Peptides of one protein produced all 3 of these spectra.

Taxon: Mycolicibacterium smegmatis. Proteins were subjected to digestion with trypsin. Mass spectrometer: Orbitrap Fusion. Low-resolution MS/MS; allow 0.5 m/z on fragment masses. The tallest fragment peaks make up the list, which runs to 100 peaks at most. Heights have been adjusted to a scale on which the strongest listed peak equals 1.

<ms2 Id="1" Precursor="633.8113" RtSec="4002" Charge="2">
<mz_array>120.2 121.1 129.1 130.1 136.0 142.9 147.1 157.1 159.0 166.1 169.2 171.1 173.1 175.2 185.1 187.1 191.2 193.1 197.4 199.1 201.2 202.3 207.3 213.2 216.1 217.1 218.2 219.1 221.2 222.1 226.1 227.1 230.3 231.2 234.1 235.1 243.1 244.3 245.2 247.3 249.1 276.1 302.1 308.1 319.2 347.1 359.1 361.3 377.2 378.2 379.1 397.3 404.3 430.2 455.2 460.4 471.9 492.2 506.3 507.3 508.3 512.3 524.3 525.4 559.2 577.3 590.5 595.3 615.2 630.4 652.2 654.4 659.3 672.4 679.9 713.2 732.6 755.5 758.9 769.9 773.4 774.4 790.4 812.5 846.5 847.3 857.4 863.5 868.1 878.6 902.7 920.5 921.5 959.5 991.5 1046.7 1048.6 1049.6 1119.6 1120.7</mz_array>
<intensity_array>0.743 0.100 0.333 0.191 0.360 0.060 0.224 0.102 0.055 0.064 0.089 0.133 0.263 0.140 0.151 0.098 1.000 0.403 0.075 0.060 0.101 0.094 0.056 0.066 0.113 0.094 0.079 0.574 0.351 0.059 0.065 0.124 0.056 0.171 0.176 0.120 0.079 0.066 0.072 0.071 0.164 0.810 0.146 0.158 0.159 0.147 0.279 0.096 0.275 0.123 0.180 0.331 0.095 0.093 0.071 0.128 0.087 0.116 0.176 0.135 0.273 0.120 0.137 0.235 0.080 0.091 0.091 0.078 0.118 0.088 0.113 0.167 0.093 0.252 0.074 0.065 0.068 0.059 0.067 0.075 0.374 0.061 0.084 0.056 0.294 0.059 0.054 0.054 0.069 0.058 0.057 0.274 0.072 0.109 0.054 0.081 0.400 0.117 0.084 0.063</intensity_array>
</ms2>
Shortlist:
#1 FAGAFTFQYSK 0.99
Ion assignments:
147.1 y1
234.1 y2
397.3 y3
525.4 y4
672.4 y5
773.4 y6
920.5 y7
991.5 y8
1048.6 y9
1119.6 y10
219.1 b2
276.1 b3
347.1 b4
595.3 b6
129.1 y1-18
755.5 y6-18
201.2 b2-18
577.3 b6-18
191.2 a2
319.2 a4
136.0 immonium Y
774.4 y6 isotope
921.5 y7 isotope
1049.6 y9 isotope

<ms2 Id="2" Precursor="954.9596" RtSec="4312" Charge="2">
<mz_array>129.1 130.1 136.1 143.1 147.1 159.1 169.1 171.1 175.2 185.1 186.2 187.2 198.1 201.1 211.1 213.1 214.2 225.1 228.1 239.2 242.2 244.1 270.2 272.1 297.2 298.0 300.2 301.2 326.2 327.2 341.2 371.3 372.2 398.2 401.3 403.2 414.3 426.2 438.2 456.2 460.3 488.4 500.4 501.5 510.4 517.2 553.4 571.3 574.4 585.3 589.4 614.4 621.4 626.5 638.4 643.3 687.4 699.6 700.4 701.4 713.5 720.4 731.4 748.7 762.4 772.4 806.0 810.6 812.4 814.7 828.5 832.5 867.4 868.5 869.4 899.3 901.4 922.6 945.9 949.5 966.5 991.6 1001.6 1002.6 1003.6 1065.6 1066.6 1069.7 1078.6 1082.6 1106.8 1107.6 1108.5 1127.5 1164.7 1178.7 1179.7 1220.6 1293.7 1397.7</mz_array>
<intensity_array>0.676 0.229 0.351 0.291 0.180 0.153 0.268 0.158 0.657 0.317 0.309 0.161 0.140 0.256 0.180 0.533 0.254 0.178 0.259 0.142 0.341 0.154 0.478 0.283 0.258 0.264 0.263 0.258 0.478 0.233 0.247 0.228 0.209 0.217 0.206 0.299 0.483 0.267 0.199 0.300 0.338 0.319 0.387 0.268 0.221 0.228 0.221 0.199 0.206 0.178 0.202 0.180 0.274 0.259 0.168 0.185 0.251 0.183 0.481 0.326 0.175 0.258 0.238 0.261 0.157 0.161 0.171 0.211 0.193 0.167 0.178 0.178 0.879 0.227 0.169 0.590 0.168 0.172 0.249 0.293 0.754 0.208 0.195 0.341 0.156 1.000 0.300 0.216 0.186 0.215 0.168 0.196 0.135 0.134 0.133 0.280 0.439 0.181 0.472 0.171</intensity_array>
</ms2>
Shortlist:
#1 AAEGTDADIVVFNTC[+57.0215]AVR 0.99
Ion assignments:
175.2 y1
720.4 y6
867.4 y7
966.5 y8
1065.6 y9
1178.7 y10
1293.7 y11
143.1 b2
272.1 b3
244.1 a3
517.2 a6
731.4 b8 or y13-18^2+
945.9 precursor-18^2+
868.5 y7 isotope
1066.6 y9 isotope

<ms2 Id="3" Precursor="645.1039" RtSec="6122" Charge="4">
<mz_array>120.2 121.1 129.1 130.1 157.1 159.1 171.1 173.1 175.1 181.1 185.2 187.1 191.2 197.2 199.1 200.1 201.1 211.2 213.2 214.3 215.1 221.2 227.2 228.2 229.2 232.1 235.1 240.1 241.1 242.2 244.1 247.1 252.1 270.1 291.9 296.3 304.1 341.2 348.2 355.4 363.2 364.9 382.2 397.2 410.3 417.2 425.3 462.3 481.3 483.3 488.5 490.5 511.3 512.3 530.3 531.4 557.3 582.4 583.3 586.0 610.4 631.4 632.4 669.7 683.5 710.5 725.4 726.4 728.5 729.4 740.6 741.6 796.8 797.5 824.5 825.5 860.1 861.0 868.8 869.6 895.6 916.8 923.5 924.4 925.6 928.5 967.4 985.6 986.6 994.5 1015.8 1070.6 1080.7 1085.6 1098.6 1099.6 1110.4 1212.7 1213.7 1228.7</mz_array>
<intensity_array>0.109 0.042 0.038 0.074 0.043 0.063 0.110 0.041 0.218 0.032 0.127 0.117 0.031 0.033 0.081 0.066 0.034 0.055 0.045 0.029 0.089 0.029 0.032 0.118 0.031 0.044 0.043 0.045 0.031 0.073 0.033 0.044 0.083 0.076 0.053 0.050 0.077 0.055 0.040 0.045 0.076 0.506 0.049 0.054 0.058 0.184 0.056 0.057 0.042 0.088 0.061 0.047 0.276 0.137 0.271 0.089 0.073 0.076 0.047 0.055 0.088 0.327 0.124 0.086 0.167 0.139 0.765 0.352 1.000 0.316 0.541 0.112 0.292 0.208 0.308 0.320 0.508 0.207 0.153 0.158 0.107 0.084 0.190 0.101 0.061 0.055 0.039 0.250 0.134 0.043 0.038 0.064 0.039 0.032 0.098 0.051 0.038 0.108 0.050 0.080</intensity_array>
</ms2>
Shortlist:
#1 RAPWVDVVFGTHNIGSLPTLLER 0.99
Ion assignments:
175.1 y1
304.1 y2
417.2 y3
530.3 y4
631.4 y5
728.5 y6
364.9 y6^2+
928.5 y8
985.6 y9
1098.6 y10
1212.7 y11
228.2 b2
511.3 b4
610.4 b5
725.4 b6
824.5 b7
923.5 b8
462.3 b8^2+
1070.6 b9
1228.7 b11
683.5 b12^2+
740.6 b13^2+
825.5 b15^2+
157.1 y1-18
710.5 y6-18
1080.7 y10-18
211.2 b2-17
860.1 b16-18^2+
129.1 a1
483.3 a4
895.6 a8
159.1 immonium W
531.4 y4 isotope
632.4 y5 isotope
726.4 b6 isotope
729.4 y6 isotope
924.4 b8 isotope
986.6 y9 isotope
1213.7 y11 isotope

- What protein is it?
  tRNA-2-methylthio-N(6)-dimethylallyladenosine synthase (miaB, A0QVX5).

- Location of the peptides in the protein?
  AAEGTDADIVVFNTCAVR (54-71), RAPWVDVVFGTHNIGSLPTLLER (114-136), FAGAFTFQYSK (353-363).

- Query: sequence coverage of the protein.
  Sequence coverage: 52/512 residues, 10%.